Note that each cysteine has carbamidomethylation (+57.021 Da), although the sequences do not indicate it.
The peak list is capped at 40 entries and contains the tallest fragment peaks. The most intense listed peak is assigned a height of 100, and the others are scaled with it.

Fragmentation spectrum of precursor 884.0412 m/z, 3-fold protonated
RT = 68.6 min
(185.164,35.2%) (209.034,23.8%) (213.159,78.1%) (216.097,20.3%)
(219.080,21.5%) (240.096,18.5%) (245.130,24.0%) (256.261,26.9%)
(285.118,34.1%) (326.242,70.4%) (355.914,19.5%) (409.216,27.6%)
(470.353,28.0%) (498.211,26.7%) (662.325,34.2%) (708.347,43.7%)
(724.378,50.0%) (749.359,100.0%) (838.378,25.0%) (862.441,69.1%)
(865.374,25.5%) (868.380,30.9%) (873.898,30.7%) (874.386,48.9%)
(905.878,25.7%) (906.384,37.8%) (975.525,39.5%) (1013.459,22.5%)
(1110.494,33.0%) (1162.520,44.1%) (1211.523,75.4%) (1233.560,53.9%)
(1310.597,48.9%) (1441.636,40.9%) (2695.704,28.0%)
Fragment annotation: y3 (409.216), y6 (724.378), y10 (1162.520), y11 (1233.560), y16++ (905.878), b3 (216.097), b4-H2O (285.118), y16++ isotope (906.384)
Best match: GGTSCYTIAM[Oxidation]CAQAGHEDAMLSFR, probability 90%
PTMs: oxidation on M10
Matched intensity: 22%
Backbone bonds with an ion: 6 of 23
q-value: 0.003
Taxon: Nitrospira moscoviensis
Precursor neutral mass: 2649.102 Da
Residues whose order the peaks leave open: G1-T3, S4-I8, A9-Q13, G15-D18, A19-L21, S22-R24

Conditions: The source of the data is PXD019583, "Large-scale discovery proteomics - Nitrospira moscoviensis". Source species: Nitrospira moscoviensis. Enzyme used for proteolysis: trypsin. The data come from Q Exactive.